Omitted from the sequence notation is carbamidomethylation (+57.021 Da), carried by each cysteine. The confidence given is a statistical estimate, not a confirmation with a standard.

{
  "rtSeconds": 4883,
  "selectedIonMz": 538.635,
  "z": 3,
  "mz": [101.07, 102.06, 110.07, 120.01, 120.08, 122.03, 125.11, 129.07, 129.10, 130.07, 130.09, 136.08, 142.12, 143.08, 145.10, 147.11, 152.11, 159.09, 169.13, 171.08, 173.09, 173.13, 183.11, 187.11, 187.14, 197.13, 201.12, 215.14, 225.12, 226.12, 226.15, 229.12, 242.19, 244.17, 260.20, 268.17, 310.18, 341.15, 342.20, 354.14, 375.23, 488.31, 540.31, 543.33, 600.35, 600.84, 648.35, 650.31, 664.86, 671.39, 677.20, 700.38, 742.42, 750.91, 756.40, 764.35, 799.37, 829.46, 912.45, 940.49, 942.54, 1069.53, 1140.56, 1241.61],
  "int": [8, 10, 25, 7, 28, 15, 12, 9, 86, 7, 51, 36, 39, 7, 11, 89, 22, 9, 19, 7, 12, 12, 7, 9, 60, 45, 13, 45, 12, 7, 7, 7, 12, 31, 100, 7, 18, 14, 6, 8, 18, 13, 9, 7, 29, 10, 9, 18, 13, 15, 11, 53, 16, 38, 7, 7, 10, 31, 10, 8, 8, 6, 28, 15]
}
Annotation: y1+ = 147.11; y2+ = 260.20; y3+ = 375.23; y4+ = 488.31; y10++ = 600.35; y11++ = 664.86; y12++ = 700.38; y13++ = 750.91; b2+ = 215.14; y1-H2O+ = 129.10; y1-NH3+ = 130.09; y2-H2O+ = 242.19; b2-H2O+ = 197.13; b3-H2O+ = 268.17; a2+ = 187.14; int TA-CO = 145.10; int TA = 173.09; int LD-CO = 201.12; int LD = 229.12; int ILD = 342.20; Imm-Q = 101.07; Imm-E = 102.06
Proposed sequence: LTAEERNQAILDLK
Confidence: very high
Mods: none
Theoretical neutral mass: 1612.8784 Da
Explained intensity: 55%
From protein: Pterin-4-alpha-carbinolamine dehydratase 2 (PCBD2, Q9H0N5)
Residues: 35-48
Neutral mass: 1612.883 Da
Residues the ladder does not order: E5-I10

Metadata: Sample origin: Homo sapiens. Sample details: method: Q Exactive, LC-MS/MS. Cleaved with trypsin. How were the ions fragmented? By HCD.